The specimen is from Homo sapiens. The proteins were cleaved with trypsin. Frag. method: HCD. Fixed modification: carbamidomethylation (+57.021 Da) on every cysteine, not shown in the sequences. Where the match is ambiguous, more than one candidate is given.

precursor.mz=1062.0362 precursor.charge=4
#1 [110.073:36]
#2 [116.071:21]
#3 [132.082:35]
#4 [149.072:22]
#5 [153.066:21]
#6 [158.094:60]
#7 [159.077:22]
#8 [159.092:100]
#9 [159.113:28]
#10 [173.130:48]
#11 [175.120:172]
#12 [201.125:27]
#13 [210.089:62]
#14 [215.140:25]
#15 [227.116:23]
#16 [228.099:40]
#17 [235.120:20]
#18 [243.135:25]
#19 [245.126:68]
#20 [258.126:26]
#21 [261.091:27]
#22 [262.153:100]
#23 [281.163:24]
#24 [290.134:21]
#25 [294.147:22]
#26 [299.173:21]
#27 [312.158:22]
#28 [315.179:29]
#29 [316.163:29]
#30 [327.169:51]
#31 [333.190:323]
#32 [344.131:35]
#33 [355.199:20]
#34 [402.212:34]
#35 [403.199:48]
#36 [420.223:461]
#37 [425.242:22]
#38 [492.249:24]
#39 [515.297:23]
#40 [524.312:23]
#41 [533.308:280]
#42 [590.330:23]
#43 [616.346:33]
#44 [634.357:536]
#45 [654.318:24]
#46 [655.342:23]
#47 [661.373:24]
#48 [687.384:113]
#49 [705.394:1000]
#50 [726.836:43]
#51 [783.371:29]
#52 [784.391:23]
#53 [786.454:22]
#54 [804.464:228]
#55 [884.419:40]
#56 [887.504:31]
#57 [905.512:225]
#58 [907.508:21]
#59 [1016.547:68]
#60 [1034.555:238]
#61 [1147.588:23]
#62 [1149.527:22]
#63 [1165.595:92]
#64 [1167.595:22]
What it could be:
  GTSVQSIELVLPPHANHHGNTFGGQIMAWMETVATISASR	90%
Mods: none | Precursor error: +6.2 ppm | Protein's organism: Homo sapiens | Neutral mass: 4244.116 Da
Fragment ions:
- 705.394: y7
- 634.357: y6
- 420.223: y4
- 333.190: y3
- 533.308: y5
- 1034.555: y10
- 804.464: y8
- 905.512: y9
- 175.120: y1
- 687.384: y7-H2O
- 159.092: immonium W
- 262.153: y2
- 1165.595: y11
- 1016.547: y10-H2O
- 245.126: y2-NH3
- 158.094: y1-NH3
- 327.169: b4-H2O
- 173.130: internal SI-CO
- 403.199: y4-NH3
- 228.099: b3-H2O
- 110.073: immonium H
- 402.212: y4-H2O
- 616.346: y6-H2O
- 887.504: y9-H2O
- 315.179: y3-H2O
- 316.163: y3-NH3
- 201.125: internal SI
- 261.091: internal ME
- 258.126: internal AW
- 215.140: internal TI
- 243.135: internal IE
- 654.318: internal PPHANH
- 655.342: b7-H2O
- 515.297: y5-H2O
- 1147.588: y11-H2O
- 784.391: b8-H2O
- 786.454: y8-H2O
- 159.077: b2
- 299.173: internal GQI
- 235.120: internal PH